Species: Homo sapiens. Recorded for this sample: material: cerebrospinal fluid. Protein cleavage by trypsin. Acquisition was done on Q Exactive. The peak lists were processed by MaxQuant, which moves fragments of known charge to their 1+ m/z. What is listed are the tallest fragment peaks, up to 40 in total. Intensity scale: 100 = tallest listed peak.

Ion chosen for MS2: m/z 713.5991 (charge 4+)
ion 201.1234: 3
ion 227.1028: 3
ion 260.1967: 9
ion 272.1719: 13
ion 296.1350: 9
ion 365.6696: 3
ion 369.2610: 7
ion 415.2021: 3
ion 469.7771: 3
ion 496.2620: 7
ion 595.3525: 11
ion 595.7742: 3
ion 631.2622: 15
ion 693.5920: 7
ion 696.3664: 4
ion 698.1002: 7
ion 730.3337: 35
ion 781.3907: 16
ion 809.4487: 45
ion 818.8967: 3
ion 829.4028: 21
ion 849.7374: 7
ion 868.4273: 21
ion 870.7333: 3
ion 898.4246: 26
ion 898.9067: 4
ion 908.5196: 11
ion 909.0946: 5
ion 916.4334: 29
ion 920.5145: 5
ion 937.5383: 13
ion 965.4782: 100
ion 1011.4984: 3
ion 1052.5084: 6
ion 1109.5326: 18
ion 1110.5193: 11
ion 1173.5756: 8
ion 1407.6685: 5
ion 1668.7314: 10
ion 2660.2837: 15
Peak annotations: 818.8967 y13(2+); 898.9067 y14(2+); 369.2610 b3; 595.3525 b5; 809.4487 b7; 908.5196 b8; 496.2620 y8-NH3(2+)
Top hit: LVRPEVDVM[+15.9949]C[+57.0215]TAFH[+57.0215]DNEETFLKK
ID confidence: 0.10
Also possible: LVRPEVDVM[+15.9949]C[+57.0215]TAFHDNEETFLK[+57.0215]K, probability 0.05; LVRPEVDVM[+15.9949]C[+57.0215]TAFHDNEE[+57.0215]TFLKK, probability 0.05; LVRPEVDVM[+15.9949]C[+57.0215]TAFHDNE[+57.0215]ETFLKK, probability 0.05; none of these, probability 0.75
These differ only in where the modification sits.